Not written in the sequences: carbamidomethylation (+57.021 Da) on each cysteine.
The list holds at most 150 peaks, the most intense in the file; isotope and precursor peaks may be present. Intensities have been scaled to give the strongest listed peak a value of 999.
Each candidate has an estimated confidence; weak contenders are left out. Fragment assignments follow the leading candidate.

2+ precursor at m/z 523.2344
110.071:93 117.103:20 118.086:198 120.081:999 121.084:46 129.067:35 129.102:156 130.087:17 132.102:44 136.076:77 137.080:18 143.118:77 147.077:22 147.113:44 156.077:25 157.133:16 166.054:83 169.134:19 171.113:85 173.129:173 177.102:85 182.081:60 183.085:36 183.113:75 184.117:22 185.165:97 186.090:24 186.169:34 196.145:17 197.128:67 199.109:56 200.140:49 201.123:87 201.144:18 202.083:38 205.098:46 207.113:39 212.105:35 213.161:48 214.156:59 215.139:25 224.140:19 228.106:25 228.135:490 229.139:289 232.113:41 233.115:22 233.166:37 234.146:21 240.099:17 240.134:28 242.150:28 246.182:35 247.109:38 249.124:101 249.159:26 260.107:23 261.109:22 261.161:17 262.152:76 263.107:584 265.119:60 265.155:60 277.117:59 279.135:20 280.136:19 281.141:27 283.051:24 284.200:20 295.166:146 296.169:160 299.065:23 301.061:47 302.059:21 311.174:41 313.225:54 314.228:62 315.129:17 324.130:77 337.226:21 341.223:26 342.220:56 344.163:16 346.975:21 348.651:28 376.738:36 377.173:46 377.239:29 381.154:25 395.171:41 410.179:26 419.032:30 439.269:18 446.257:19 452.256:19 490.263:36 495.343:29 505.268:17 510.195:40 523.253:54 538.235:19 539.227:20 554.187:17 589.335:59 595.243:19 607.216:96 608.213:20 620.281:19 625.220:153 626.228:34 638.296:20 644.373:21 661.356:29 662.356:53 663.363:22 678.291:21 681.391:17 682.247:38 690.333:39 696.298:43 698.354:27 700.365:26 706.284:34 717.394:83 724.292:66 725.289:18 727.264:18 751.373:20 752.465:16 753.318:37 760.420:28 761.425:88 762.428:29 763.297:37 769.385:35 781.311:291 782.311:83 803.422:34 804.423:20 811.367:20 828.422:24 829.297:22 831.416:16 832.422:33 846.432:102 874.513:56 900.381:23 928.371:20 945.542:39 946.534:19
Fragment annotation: 118.086 y1; 265.155 y2; 324.130 b3; 395.171 b4; 510.195 b5; 625.220 b6; 724.292 b7; 781.311 b8; 607.216 b6-H2O; 706.284 b7-H2O; 763.297 b8-H2O; 696.298 a7; 753.318 a8; 110.071 H immonium; 120.081 F immonium; 121.084 F immonium iso1; 626.228 b6 iso1; 725.289 b7 iso1; 782.311 b8 iso1
Possible sequences:
#1 ADHADDVGFV 99%
Modifications: none
Intensity explained: 28%
Backbone bonds with an ion: 7 of 9
Order taken from the database: A1-H3

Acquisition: The sample was obtained from Danio rerio. Sample details: material: gut; genotype: wild type. Cleaved with trypsin. For these measurements the instrument was Orbitrap Exploris 480 and fragmentation was done by HCD.